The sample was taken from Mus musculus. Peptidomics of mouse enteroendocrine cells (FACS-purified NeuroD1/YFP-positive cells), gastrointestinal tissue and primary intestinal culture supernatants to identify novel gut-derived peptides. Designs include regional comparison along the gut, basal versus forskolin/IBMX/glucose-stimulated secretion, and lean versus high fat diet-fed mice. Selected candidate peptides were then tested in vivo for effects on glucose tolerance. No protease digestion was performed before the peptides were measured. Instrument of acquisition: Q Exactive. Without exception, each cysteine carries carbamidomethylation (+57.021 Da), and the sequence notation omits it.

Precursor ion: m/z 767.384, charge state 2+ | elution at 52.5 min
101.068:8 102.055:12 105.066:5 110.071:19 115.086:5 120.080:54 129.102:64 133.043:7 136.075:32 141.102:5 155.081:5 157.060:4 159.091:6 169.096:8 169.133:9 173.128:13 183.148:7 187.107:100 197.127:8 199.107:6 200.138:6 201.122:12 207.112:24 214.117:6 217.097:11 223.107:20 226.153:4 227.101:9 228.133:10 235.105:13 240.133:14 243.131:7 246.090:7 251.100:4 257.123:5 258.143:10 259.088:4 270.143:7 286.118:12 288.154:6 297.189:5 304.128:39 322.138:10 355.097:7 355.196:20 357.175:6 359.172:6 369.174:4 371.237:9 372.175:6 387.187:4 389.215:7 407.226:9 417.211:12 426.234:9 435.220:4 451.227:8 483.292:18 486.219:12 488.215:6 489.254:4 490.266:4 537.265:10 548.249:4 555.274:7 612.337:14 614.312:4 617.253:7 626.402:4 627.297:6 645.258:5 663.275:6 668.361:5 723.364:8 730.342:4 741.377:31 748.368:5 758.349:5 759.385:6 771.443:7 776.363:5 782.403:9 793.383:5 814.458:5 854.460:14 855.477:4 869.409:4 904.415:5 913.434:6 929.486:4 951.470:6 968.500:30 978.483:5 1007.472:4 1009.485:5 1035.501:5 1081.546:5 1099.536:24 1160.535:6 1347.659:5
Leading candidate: FSSLMNLEEKPAPA (confidence 0.99)
Modified residues: none | Chemical formula: C68H108N16O22S | Explained intensity: 61% | Bond coverage: 11 of 13 | Protein match: Apolipoprotein A-II (Apoa2, P09813) | Order not fixed by the main ion series: F1-S2, P13-A14
Peak annotations:
mz,ion
102.06,imm. E
120.08,imm. F
169.10,y2-H2O
173.13,internal SL-CO
187.11,y2
200.14,internal NL-CO
201.12,internal SL
207.11,a2
217.10,b2-H2O
226.15,internal KP
228.13,internal NL
235.11,b2
240.13,y3-H2O
243.13,internal LE
246.09,internal MN
258.14,y3
270.14,internal SSL-H2O
288.15,internal SSL
297.19,internal KPA
304.13,b3-H2O
322.14,b3
355.20,y4
357.18,internal NLE
359.17,internal LMN
369.17,internal EEK-H2O
372.18,internal LEE
387.19,internal EEK
407.23,a4
417.21,b4-H2O
426.23,internal EKPA
435.22,b4
483.29,y5
486.22,internal NLEE
488.22,internal MNLE
548.25,b5-H2O
612.34,y6
663.28,b6-NH3
723.36,y7-H2O
741.38,y7
776.36,b7-NH3
793.38,b7
854.46,y8
904.42,b8-H2O
951.47,y9-NH3
968.50,y9
1081.55,y10-H2O
1099.54,y10
1347.66,b12